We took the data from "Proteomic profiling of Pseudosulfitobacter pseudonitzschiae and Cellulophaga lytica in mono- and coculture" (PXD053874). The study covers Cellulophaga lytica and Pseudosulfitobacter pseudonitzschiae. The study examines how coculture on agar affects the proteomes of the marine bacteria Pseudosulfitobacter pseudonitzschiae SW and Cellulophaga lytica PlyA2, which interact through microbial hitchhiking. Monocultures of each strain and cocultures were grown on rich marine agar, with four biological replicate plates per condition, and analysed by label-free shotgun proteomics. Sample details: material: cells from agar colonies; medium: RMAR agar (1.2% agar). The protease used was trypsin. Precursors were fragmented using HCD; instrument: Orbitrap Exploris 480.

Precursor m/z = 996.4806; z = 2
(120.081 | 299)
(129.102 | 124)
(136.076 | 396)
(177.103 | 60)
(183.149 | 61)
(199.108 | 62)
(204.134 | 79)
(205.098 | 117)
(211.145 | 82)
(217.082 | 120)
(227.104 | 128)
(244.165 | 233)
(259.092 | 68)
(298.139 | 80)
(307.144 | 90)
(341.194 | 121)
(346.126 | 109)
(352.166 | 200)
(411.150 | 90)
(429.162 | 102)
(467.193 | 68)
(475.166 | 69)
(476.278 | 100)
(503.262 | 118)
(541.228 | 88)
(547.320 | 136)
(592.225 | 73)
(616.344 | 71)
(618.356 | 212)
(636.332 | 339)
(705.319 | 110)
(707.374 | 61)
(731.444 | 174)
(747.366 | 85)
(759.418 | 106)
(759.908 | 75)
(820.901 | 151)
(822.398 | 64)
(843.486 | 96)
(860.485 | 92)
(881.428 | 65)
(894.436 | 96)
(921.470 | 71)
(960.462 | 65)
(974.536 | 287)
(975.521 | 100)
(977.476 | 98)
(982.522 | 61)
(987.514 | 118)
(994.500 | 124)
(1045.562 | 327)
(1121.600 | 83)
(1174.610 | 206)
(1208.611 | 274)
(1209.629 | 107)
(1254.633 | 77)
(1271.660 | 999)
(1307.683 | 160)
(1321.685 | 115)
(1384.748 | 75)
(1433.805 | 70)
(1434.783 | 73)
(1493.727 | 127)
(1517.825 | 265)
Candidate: GFFFGDFEAMFNKLHGK
Assignment confidence: high
Mods: none | Molecular formula: C96H130N22O23S | Monoisotopic mass: 1990.9400 Da | Mass error: +3.3 ppm | Intensity explained: 29% | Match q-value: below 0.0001 | Protein: Bifunctional purine biosynthesis protein PurH (purH, F0RCD0) | Residues: 224-240 | Organism: Cellulophaga lytica | Stretches of unproven order: G1-F2, G5-D6, F11-L14, G16-K17
Identified fragments:
204.134 → y2 +GK
341.194 → y3 +H
843.486 → y7
974.536 → y8 +M
1045.562 → y9 +A
1174.610 → y10 +E
1321.685 → y11 +F
1493.727 → y13 +GD
747.366 → y13(2+)
820.901 → y14(2+) +F
894.436 → y15(2+) +F
205.098 → b2 +GF
352.166 → b3 +F
129.102 → y1-H2O
177.103 → a2
467.193 → int(FFGD)
120.081 → Imm-F